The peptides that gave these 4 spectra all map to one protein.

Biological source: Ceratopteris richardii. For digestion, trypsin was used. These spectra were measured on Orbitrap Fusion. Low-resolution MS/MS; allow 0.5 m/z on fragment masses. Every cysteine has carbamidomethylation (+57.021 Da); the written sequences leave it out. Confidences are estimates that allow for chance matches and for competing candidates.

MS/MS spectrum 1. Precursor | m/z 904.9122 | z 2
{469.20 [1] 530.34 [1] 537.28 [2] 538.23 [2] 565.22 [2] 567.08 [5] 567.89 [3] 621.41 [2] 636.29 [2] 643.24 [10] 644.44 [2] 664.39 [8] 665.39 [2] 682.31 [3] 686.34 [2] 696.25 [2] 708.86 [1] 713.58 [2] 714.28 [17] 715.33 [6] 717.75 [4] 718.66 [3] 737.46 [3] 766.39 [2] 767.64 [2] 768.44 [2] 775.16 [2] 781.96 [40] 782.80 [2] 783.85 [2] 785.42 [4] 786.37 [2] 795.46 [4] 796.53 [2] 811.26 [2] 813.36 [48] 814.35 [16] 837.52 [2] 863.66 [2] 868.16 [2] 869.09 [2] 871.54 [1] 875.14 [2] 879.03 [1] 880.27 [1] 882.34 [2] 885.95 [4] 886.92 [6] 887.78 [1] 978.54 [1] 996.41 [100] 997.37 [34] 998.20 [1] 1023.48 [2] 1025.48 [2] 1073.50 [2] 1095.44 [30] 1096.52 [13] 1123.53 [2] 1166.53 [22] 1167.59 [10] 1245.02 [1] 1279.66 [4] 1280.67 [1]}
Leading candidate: DMPWLAVPYDDETTR (99%)
Fragment assignments:
643.24  b5
714.28  b6
715.33  b6 M+1
781.96  y13(2+)
785.42  a7
795.46  b7-H2O
796.53  b7-H2O M+1
813.36  b7
814.35  b7 M+1
996.41  y8
997.37  y8 M+1
1095.44  y9
1096.52  y9 M+1
1166.53  y10
1167.59  y10 M+1
1279.66  y11
1280.67  y11 M+1

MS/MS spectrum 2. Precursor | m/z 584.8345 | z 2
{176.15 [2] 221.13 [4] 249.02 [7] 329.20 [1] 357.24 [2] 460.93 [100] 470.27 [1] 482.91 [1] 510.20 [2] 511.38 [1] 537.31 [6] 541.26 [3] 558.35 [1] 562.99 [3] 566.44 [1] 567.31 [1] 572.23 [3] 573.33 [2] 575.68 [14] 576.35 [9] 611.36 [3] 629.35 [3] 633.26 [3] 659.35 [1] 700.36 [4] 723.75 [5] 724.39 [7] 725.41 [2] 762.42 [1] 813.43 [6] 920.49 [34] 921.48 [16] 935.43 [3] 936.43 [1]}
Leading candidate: FTPVLTSIYK (99%)
Fragment assignments:
221.13  a2
249.02  b2
460.93  y8(2+)
541.26  b5-NH3
575.68  precursor-H2O(2+)
611.36  y5
659.35  b6
724.39  y6
725.41  y6 M+1
920.49  y8
921.48  y8 M+1

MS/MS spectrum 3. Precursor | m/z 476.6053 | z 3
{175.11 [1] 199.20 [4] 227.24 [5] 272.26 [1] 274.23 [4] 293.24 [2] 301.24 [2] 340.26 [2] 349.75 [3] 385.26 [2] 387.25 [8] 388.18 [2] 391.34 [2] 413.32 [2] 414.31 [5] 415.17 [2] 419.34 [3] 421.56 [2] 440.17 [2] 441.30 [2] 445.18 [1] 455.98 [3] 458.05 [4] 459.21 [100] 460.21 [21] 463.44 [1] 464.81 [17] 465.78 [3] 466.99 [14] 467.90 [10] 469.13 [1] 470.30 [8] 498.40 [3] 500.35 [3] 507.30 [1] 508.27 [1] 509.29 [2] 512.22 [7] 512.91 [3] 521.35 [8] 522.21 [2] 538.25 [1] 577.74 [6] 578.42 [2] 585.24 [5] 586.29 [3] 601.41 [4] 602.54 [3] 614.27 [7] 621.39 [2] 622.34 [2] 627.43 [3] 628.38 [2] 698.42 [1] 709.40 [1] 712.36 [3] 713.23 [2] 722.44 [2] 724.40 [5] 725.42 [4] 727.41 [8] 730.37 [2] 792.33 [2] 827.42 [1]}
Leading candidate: RANQDLETLLVR (99%)
Fragment assignments:
274.23  y2
301.24  y5(2+)
349.75  b6(2+)
387.25  y3
388.18  y3 M+1
464.81  b8(2+)
470.30  b4
500.35  y4
521.35  b9(2+)
585.24  b5
601.41  y5
730.37  y6

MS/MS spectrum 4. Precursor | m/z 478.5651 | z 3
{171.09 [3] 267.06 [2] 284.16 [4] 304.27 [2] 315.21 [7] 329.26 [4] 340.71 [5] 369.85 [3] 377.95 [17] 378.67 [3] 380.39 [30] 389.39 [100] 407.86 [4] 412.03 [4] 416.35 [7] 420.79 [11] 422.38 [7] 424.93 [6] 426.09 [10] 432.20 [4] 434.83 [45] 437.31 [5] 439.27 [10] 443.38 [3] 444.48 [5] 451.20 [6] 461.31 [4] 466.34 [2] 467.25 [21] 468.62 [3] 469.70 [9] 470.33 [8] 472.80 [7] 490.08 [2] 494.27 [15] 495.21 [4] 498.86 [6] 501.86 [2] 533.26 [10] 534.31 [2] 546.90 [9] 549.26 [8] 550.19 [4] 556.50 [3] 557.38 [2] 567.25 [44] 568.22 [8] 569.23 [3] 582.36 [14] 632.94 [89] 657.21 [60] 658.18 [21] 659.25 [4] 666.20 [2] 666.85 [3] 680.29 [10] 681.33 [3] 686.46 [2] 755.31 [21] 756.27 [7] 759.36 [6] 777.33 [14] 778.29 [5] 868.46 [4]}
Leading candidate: HGLEGYPFTQER (99%)
Fragment assignments:
329.26  b6(2+)
377.95  b7(2+)
380.39  y6-H2O(2+)
389.39  y6(2+)
432.20  y3
437.31  b4
451.20  b8(2+)
494.27  b5
495.21  b5 M+1
501.86  b9(2+)
533.26  y4
534.31  y4 M+1
657.21  b6
658.18  b6 M+1
680.29  y5
681.33  y5 M+1
759.36  y6-H2O
777.33  y6
778.29  y6 M+1

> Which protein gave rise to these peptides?
protein-disulfide reductase (KP509_32G016200, A0A8T2QR32).

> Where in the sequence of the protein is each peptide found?
RANQDLETLLVR (184-195), FTPVLTSIYK (234-243), DMPWLAVPYDDETTR (272-286), HGLEGYPFTQER (322-333).

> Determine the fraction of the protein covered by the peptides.
Coverage = 49/602 residues = 8%.